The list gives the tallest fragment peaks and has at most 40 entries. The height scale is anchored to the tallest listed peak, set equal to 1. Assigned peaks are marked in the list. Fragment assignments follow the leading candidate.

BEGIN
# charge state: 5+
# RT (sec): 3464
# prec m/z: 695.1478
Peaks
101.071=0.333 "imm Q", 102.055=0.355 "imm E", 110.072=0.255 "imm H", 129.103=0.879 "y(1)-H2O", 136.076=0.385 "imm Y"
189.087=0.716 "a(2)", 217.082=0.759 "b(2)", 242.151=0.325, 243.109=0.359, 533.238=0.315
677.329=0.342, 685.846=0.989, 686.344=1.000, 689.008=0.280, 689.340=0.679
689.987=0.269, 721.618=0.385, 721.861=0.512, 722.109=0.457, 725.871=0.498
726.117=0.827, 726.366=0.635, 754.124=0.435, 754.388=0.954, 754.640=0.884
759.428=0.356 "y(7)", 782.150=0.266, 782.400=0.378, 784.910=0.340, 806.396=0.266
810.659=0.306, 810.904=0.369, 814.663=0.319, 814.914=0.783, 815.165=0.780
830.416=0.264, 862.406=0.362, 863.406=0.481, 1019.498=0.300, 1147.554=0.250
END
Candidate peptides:
#1 SENQIQDNGQKGYGGAKDTIGSVDHITTPLAEK 60%
Neutral mass: 3470.703 Da

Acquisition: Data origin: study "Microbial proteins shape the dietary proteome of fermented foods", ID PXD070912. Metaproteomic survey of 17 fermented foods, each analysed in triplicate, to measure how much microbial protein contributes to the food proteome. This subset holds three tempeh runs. Sample details: material: tempeh; extract: SDS lysate, S-Trap tryptic peptides. The proteins were cleaved with trypsin. The instrument in this experiment was Orbitrap Exploris 480; ions were fragmented by HCD.